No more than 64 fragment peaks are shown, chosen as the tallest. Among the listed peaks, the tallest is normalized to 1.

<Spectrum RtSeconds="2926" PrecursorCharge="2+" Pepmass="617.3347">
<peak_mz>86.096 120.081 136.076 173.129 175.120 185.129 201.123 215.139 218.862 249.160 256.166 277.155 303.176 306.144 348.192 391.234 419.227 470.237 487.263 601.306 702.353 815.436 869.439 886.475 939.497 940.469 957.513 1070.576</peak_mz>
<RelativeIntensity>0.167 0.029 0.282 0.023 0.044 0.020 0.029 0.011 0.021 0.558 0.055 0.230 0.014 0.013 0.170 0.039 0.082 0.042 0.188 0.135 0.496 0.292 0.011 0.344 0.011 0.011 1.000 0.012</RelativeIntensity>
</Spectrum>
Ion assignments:
175.120 → y1 +R
303.176 → y2 +Q
487.263 → y4 +PS
601.306 → y5 +N
702.353 → y6 +T
815.436 → y7 +I
886.475 → y8 +A
957.513 → y9 +A
277.155 → b2 +YI
348.192 → b3 +A
419.227 → b4 +A
470.237 → y4-NH3
939.497 → y9-H2O
249.160 → a2
391.234 → a4
185.129 → internal IA
215.139 → internal IT
256.166 → internal IAA
86.096 → imm(L/I)
136.076 → imm(Y)
Best hit: YIAAITNPSQR
Est. probability: 0.99
Elemental formula: C54H88N16O17
Precursor mass error: +2.8 ppm
Intensity explained: 97%
Backbone bonds with an ion: 8 of 10
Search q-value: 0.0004
Observed mass: 1232.655 Da
Order taken from the database: Y1-I2, P8-S9

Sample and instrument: The sample analysed here came from Homo sapiens. Sample details: extract: MHC class I immunoprecipitated peptides. The peptides were not produced by a protease digestion step. Data acquired on orbitrap.